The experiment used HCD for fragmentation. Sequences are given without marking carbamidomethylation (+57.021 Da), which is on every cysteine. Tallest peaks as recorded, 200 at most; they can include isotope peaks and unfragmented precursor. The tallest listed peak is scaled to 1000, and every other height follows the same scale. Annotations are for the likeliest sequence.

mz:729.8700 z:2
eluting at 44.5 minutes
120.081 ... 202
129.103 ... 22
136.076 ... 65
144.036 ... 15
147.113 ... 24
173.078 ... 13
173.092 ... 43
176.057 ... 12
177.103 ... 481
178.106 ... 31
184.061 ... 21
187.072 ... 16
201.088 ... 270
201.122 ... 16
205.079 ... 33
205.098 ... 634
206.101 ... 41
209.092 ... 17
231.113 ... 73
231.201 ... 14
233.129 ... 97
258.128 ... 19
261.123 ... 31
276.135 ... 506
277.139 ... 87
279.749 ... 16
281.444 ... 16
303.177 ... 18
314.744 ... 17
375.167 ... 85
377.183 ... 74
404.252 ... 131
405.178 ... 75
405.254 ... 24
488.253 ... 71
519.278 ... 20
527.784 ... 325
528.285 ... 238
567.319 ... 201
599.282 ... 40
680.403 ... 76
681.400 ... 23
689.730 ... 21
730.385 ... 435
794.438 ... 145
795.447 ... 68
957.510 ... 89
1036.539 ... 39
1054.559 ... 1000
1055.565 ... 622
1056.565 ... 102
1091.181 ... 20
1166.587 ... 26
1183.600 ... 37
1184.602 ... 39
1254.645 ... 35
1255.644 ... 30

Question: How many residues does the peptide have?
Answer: The peptide has 13 residues.

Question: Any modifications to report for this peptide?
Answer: The answer is no.

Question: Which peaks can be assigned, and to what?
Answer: y1+ (147.113), y4+ (404.252), y5+ (567.319), y6+ (680.403), y7+ (794.438), y8+ (957.510), y9+ (1054.559), y9++ (527.784), y10+ (1183.600), y11+ (1254.645), b2+ (205.098), b3+ (276.135), b4+ (405.178), y1-H2O+ (129.103), b3-H2O+ (258.128), a2+ (177.103), a4+ (377.183), internal AE-CO (173.092), internal AE (201.088), internal SL (201.122), internal PY-CO (233.129), internal PY (261.123), internal PYN (375.167), internal PYNL (488.253), immonium F (120.081), immonium Y (136.076), a2+ isotope (178.106), b2+ isotope (206.101), b3+ isotope (277.139), y4+ isotope (405.254), y9++ isotope (528.285), y7+ isotope (795.447), y9+ isotope (1055.565), y9+ 2nd isotope (1056.565), y10+ isotope (1184.602), y11+ isotope (1255.644)

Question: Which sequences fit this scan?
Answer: GFAEPYNLYGSLK
Confidence in the match: 0.99
Close rivals: -

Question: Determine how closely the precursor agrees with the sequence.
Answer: The theoretical m/z is 729.8668, which gives an error of +4.4 ppm.

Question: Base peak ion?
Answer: m/z 1054.559 corresponds to y9+, i.e. the last 9 residues (PYNLYGSLK), charge 1+.

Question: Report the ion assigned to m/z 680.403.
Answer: The ion y6+ accounts for m/z 680.403: the last 6 residues (LYGSLK), charge 1+.